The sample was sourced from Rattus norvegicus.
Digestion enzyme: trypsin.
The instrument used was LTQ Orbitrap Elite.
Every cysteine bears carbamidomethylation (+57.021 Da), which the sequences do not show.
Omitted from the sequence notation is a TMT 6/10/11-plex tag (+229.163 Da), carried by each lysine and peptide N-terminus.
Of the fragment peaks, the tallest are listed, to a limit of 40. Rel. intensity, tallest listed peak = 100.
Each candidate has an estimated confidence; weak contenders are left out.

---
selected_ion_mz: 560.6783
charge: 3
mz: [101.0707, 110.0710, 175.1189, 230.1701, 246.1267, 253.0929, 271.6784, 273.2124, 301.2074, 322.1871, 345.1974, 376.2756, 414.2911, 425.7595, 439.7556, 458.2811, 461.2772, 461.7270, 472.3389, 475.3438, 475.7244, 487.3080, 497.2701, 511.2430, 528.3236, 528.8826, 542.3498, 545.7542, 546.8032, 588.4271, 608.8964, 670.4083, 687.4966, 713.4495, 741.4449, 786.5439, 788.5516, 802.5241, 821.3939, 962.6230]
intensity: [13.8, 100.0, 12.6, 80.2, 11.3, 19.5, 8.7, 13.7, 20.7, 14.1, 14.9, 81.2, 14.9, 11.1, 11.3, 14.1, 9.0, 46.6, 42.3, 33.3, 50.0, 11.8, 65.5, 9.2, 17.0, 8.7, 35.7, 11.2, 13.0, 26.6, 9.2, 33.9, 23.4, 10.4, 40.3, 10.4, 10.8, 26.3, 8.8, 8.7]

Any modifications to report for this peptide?
Negative.

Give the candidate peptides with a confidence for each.
  ALQQAHDVLVK: 99%

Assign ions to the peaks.
101.0707 immonium Q, 110.0710 immonium H, 230.1701 tag ion, 253.0929 internal HD, 273.2124 a1+, 301.2074 b1+, 376.2756 y1+, 414.2911 b2+, 439.7556 b6++, 475.3438 y2+, 497.2701 b7++, 542.3498 b3+, 546.8032 b8++, 588.4271 y3+, 670.4083 b4+, 687.4966 y4+, 713.4495 a5+, 741.4449 b5+, 802.5241 y5+

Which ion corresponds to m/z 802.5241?
Peak at m/z 802.5241, assigned y5+: the last 5 residues (DVLVK), charge 1+.

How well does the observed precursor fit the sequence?
Against the calculated m/z of 560.6785, the error is -0.3 ppm.